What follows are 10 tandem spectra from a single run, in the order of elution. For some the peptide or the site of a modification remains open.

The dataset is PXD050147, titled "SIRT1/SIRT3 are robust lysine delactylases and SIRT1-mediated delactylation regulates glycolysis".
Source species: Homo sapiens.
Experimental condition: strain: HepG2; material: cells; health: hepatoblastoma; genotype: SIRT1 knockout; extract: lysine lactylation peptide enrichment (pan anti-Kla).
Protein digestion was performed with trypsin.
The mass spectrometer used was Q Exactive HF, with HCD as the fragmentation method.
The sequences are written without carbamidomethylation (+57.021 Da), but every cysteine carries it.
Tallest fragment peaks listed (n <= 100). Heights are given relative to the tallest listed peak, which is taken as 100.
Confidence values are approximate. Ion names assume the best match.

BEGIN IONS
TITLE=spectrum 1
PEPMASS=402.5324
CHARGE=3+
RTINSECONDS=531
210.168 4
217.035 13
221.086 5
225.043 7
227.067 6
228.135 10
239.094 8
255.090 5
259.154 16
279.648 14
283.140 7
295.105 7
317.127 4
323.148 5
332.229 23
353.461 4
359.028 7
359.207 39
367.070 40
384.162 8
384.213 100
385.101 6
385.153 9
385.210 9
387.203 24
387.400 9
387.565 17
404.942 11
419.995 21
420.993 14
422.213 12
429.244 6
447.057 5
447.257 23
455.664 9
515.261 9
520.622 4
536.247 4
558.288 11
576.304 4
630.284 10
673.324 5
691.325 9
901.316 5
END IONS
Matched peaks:
* 332.229 = y3
* 447.257 = y4
* 576.304 = y5
* 691.325 = y6
* 387.203 = b2
* 515.261 = b3
* 630.284 = b4
* 429.244 = y4-H2O
* 558.288 = y5-H2O
* 279.648 = y5-H2O²⁺
* 359.207 = a2
ID: K[Lactyl]WQDEDGKK
Probability correct: 0.75

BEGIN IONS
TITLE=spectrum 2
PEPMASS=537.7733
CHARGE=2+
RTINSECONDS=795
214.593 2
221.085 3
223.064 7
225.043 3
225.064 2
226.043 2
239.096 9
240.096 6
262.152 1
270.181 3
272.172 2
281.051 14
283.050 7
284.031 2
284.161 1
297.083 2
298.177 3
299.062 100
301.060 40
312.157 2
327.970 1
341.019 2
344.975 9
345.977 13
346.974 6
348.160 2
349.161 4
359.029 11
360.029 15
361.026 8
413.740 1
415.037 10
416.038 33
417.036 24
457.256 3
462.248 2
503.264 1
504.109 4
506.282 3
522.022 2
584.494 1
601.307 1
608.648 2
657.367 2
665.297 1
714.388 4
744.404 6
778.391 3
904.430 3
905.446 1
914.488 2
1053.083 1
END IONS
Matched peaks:
* 272.172 = y2
* 457.256 = y4
* 657.367 = y5
* 744.404 = y6
* 904.430 = y7
ID: GLCSK[Lactyl]GQPR
Probability correct: 0.40

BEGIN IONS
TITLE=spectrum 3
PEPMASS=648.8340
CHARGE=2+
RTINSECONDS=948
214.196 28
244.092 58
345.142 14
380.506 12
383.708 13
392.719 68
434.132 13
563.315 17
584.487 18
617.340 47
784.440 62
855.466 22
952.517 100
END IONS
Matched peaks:
* 784.440 = y6
* 392.719 = y6²⁺
* 855.466 = y7
* 952.517 = y8
* 244.092 = b2
* 345.142 = b3
* 383.708 = y6-H2O²⁺
ID: DQTPAPK[Lactyl]TPNR
Probability correct: 0.40

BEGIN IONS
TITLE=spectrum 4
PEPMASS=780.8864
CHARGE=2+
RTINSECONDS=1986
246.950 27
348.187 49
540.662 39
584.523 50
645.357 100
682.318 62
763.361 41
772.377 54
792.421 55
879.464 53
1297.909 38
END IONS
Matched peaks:
* 348.187 = y3
* 645.357 = y5
* 792.421 = y6
* 879.464 = y7
* 682.318 = b7
* 772.377 = precursor-NH3²⁺
ID: ESGASHLSFPK[Lactyl]NSK
Probability correct: 0.40

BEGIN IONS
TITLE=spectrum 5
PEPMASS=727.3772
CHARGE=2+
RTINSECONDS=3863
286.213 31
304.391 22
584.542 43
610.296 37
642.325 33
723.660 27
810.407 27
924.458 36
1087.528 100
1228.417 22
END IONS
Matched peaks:
* 610.296 = y5
* 810.407 = y6
* 924.458 = y7
* 1087.528 = y8
* 642.325 = y10²⁺
ID: GLPVYNK[Lactyl]SNFSR
Probability correct: 0.40

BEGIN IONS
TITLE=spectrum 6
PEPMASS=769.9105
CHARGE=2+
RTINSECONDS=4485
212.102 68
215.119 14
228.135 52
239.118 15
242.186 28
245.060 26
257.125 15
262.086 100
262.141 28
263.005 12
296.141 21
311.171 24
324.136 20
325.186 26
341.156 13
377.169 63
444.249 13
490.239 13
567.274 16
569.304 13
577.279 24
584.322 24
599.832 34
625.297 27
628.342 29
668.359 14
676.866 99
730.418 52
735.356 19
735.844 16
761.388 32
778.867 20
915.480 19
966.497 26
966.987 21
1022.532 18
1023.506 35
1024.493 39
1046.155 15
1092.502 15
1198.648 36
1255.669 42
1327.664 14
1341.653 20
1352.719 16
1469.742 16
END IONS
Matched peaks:
* 730.418 = y7
* 1198.648 = y11
* 599.832 = y11²⁺
* 1255.669 = y12
* 628.342 = y12²⁺
* 1352.719 = y13
* 676.866 = y13²⁺
* 341.156 = b3
* 668.359 = y13-NH3²⁺
* 761.388 = precursor-NH3²⁺
* 212.102 = GPG internal
ID: WPGPGNK[Lactyl]GSNALLR
Probability correct: 0.30

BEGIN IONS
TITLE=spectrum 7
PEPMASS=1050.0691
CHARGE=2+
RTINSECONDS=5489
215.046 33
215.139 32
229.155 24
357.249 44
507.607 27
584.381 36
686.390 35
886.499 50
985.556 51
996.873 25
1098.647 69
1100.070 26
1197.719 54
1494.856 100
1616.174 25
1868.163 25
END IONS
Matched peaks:
* 357.249 = y3
* 686.390 = y6
* 886.499 = y7
* 985.556 = y8
* 1098.647 = y9
* 1197.719 = y10
* 1494.856 = y13
* 215.139 = b2
ID: TISTSDPAEVLVK[Lactyl]NSQPIK
Probability correct: 0.40

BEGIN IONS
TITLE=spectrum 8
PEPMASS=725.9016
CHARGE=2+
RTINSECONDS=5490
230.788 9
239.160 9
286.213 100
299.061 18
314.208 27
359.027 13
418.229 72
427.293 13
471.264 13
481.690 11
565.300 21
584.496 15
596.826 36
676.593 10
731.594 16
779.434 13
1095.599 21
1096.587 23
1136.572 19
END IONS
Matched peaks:
* 418.229 = y4
* 565.300 = y5
* 779.434 = y7
* 1136.572 = y10
* 314.208 = b2
* 427.293 = b3
* 286.213 = a2
ID: K[Lactyl]LLEDTLFPSSK via the M+1 peak
Probability correct: 0.40

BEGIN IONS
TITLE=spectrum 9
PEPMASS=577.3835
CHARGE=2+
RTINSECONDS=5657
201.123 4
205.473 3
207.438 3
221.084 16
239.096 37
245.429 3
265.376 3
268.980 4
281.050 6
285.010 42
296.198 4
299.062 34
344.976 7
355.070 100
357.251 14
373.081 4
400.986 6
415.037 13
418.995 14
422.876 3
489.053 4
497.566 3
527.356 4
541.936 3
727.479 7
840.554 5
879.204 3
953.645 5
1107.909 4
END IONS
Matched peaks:
* 357.251 = y3
* 527.356 = y5
* 727.479 = y6
* 840.554 = y7
* 953.645 = y8
* 201.123 = b2
* 296.198 = b3-H2O
ID: VTILK[Lactyl]GIPIK
Probability correct: 0.40

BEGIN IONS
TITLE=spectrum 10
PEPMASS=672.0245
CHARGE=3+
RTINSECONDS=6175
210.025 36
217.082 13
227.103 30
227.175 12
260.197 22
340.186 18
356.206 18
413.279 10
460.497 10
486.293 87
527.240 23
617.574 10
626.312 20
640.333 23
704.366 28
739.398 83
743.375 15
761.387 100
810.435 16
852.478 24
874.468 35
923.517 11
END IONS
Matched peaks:
* 260.197 = y2
* 486.293 = y4
* 704.366 = y6
* 761.387 = y7
* 874.468 = y8
* 640.333 = b5
* 739.398 = b6
* 852.478 = b7
* 923.517 = b8
* 743.375 = y7-H2O
* 217.082 = SE internal
* 227.103 = PE internal
* 340.186 = PEL internal
* 413.279 = K[Lactyl]VI internal
* 626.312 = PDNK[Lactyl]V internal
ID: LPDNK[Lactyl]VIASELGSMPELK via the M+1 peak
Probability correct: 0.90
From protein: Leucine--tRNA ligase, cytoplasmic (LARS1, Q9P2J5)
Order not fixed by the main ion series: L1-K5, S9-E10, S13-M14, P15-E16, L17-K18